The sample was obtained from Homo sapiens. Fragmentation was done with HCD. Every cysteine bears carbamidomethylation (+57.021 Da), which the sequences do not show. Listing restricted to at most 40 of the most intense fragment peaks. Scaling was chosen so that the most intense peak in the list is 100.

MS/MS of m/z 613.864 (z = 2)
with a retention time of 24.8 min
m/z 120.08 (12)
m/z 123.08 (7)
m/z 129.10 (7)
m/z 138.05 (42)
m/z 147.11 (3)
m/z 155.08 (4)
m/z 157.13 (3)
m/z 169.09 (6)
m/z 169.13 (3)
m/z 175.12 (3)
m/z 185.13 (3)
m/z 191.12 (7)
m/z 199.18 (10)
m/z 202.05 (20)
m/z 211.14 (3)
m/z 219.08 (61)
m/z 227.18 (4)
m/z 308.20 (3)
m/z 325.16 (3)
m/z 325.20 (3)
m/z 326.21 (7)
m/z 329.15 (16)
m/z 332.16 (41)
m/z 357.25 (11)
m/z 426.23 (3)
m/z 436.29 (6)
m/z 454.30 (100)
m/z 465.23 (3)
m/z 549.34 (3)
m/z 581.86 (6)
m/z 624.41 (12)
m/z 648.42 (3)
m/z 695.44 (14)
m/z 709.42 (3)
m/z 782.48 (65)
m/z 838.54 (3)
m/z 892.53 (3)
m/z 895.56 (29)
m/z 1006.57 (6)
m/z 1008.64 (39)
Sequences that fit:
1) AM(ox)LISAGLPPLK 99%
Molecular formula: C56H99N13O15S
Calculated mass: 1225.7104 Da
Backbone bonds with an ion: 8 of 11
From protein: ATP-dependent RNA helicase DHX15 (DHX15, O43143)
Annotated peaks: 129.10 is y(1)-H2O, 147.11 is y(1), 155.08 is b(2)-CH4SO, 199.18 is int. LI-CO, 211.14 is int. LP, 219.08 is b(2), 227.18 is int. LI, 308.20 is int. LPP, 332.16 is b(3), 357.25 is y(3), 436.29 is y(4)-H2O, 454.30 is y(4), 581.86 is p-CH4SO²⁺, 624.41 is y(6), 695.44 is y(7), 782.48 is y(8), 895.56 is y(9), 1008.64 is y(10)